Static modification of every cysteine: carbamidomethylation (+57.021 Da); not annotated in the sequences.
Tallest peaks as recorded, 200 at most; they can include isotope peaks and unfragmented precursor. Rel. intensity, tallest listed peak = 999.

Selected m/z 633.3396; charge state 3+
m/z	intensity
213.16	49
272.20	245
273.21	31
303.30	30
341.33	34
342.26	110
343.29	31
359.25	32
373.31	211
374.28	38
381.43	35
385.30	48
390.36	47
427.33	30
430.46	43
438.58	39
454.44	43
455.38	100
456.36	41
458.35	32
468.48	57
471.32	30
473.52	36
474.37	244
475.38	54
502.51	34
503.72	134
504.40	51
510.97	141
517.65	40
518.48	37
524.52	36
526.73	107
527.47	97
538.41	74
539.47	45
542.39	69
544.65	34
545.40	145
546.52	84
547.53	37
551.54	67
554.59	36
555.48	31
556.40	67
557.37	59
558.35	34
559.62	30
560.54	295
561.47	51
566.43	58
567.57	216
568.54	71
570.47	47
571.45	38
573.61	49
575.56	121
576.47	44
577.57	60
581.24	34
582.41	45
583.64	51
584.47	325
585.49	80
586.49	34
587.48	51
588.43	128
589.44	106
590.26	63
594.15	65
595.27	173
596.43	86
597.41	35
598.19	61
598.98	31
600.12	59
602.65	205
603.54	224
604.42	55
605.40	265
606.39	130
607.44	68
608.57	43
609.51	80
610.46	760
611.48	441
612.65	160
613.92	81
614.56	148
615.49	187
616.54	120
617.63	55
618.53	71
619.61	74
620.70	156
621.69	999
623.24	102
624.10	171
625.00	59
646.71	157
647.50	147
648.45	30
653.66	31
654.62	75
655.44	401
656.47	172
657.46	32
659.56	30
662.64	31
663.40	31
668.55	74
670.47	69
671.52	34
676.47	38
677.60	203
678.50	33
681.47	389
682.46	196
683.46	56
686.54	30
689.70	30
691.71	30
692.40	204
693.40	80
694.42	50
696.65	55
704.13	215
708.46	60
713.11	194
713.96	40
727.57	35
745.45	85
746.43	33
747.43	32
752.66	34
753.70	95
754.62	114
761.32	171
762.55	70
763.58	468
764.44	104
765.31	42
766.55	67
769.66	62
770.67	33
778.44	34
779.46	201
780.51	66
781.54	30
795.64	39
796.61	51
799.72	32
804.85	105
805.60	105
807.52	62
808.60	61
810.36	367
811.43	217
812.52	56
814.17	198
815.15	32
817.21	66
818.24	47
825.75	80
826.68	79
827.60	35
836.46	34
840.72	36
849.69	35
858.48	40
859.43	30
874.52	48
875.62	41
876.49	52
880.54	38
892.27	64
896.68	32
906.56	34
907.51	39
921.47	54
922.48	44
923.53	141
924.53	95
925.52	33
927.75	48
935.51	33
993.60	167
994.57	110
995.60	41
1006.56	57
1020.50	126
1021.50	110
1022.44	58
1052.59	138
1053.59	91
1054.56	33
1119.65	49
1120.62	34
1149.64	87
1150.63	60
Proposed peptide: VTLEQHGAVALFSATTPR
Probability: 90%
Other contenders: none
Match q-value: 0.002 | Order not shown by the fragments: V1-H6, F12-S13, P17-R18
Fragment matches: y2 +PR 272.20, y3 +T 373.31, y4 +T 474.37, y5 +A 545.40, y7 +FS 779.46, y11²⁺ 567.57, b6 708.46, b8 +GA 836.46, b9 +V 935.51, b10 +A 1006.56, b11 +L 1119.65, b11²⁺ 560.54, b13²⁺ +FS 677.60, b14²⁺ +A 713.11, b15²⁺ +T 763.58, b16²⁺ +T 814.17, y13-H2O²⁺ 655.44, b15-H2O²⁺ 754.62, y3 isotope 374.28, y4 isotope 475.38, y7 isotope 780.51, b11 isotope 1120.62

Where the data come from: Enzyme used for proteolysis: trypsin. The instrument in this experiment was LTQ Orbitrap Velos. The fragment scans are low resolution (about ±0.5 m/z).